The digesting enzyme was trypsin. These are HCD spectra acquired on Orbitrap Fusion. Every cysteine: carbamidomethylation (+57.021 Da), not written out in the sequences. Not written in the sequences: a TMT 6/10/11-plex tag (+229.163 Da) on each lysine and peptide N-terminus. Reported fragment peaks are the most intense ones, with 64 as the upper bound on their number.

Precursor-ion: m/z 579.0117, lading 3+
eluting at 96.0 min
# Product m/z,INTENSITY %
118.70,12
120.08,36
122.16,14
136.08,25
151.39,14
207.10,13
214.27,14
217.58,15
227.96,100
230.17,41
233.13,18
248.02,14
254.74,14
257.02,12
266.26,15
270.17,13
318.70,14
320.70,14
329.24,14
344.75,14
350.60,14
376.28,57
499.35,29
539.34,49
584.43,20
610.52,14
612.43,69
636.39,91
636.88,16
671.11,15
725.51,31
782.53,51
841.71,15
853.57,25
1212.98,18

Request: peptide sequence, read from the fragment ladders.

A precursor at m/z 579.0117 with charge 3+ means a neutral mass of 1734.013 Da.

y fragments, read from the C-terminus, starting with one water and one proton (19.018):
y1 376.28: +357.26 = K(+229.16)
y2 539.34: +163.06 = Y
y3 636.39: +97.05 = P
MH+ minus the last y ion: 1098.63 = an unread stretch

b ions in order from the N-terminus, measured from a proton (1.007):
b1 329.24: +328.23 = V with the terminal +229.16
b3 499.35: +170.11 = possibly A + V, or G + L/I
b4 612.43: +113.08 = L/I
b5 725.51: +113.08 = L/I
b6 782.53: +57.02 = G
b7 853.57: +71.04 = A

The complement of y 636.39 lies 246.07 from b 853.57: possibly D + M

Sequence with mass gaps: V(170.11 Da)LLGA(246.07 Da)PYK. L = Leu or Ile.

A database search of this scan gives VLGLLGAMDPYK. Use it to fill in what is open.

LG weighs 170.106, for the gap of 170.11.
MD weighs 246.067, for the gap of 246.07.
Peptide mass: 1734.016 Da (calculated).

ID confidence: 99%
Peak identities:
376.28	y1
539.34	y2
270.17	y2(2+)
636.39	y3
318.70	y3(2+)
329.24	b1
499.35	b3
612.43	b4
725.51	b5
782.53	b6
853.57	b7
584.43	a4
136.08	immonium Y
230.17	cleaved tag